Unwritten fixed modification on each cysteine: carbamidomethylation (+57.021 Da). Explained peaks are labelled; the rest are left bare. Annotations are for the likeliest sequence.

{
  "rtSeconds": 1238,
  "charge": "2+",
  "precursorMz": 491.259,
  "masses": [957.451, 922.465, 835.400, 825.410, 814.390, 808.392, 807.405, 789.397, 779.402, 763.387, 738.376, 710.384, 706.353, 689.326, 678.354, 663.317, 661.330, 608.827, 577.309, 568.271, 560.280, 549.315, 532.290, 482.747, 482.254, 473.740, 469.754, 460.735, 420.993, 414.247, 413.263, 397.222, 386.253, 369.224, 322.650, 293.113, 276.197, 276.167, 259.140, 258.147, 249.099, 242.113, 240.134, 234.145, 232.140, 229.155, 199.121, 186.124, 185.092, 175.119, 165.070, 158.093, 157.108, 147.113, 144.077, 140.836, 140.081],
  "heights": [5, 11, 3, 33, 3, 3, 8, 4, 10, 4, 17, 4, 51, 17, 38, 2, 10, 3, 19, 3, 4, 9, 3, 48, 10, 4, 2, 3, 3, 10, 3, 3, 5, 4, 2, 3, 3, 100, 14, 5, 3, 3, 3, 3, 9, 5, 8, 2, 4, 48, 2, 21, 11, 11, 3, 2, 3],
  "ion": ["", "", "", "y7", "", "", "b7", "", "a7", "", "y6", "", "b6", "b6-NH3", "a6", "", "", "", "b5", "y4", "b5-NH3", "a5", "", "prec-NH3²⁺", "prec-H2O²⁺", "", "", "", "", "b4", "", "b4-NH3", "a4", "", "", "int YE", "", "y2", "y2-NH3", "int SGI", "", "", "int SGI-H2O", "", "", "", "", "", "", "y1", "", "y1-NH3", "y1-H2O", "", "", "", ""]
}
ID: RSGIYETR
Confidence: 0.99
Modifications: none; Bond coverage: 6 of 7; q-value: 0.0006; Source protein: AP-2 complex subunit mu (AP2M1, A0A5F5PGP7); Peptide ends: one end was not made by the enzyme

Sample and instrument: Organism(s): Equus caballus. The protease used was trypsin. These are HCD spectra.